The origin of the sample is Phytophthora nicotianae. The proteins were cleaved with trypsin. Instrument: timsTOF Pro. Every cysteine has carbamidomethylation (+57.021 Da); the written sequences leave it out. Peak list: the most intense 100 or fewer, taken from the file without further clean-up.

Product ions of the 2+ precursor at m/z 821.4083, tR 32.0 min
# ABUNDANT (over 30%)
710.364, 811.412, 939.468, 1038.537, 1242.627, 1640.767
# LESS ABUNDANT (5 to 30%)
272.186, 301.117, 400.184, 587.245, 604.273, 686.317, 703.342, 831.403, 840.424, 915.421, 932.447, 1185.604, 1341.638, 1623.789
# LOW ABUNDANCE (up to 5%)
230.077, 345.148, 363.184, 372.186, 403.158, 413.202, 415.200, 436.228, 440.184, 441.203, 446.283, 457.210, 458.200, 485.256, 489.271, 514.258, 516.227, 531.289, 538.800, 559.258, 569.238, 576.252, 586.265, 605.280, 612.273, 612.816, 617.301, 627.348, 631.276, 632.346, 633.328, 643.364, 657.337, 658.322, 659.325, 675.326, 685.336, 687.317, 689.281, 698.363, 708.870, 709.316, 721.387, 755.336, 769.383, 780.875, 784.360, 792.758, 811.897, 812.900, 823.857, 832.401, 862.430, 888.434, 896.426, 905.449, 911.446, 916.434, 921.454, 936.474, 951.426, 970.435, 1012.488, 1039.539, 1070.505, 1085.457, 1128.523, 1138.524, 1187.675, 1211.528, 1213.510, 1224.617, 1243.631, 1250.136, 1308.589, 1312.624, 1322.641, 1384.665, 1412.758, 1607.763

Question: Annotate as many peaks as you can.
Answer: 230.077 -> b_2 | 301.117 -> b_3 | 372.186 -> a_4 | 400.184 -> b_4 | 440.184 -> b_5-NH3 | 457.210 -> b_5 | 485.256 -> y_3 | 586.265 -> b_6-H2O | 587.245 -> b_6-NH3 | 604.273 -> b_6 | 605.280 -> b_6 M+1 | 612.816 -> y_10-H2O++ | 685.336 -> b_7-H2O | 686.317 -> b_7-NH3 | 687.317 -> b_7-NH3 M+1 | 698.363 -> y_12-NH3++ | 703.342 -> b_7 | 710.364 -> y_5 | 811.412 -> y_6 | 831.403 -> b_8 | 832.401 -> b_8 M+1 | 915.421 -> b_9-NH3 | 921.454 -> y_7-H2O | 932.447 -> b_9 | 939.468 -> y_7 | 1012.488 -> b_10-NH3 | 1038.537 -> y_8 | 1039.539 -> y_8 M+1 | 1185.604 -> y_9 | 1224.617 -> y_10-H2O | 1242.627 -> y_10 | 1243.631 -> y_10 M+1

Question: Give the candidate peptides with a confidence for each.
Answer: DNAVGFVQTPQYFR - confident, 99%

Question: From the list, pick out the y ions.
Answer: y3, y5, y6, y7, y8, y9 and y10.

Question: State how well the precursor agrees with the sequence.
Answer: Using the theoretical m/z of 821.4046, one obtains an error of +4.5 ppm.

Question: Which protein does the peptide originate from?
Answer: Cellulose synthase 1 (CesA1, W2GM90), residues 638 to 651; the same sequence is also encoded elsewhere (other genes: 2).

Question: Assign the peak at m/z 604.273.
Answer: The ion b_6 gives the peak at m/z 604.273; it corresponds to the first 6 residues (DNAVGF), charge 1+.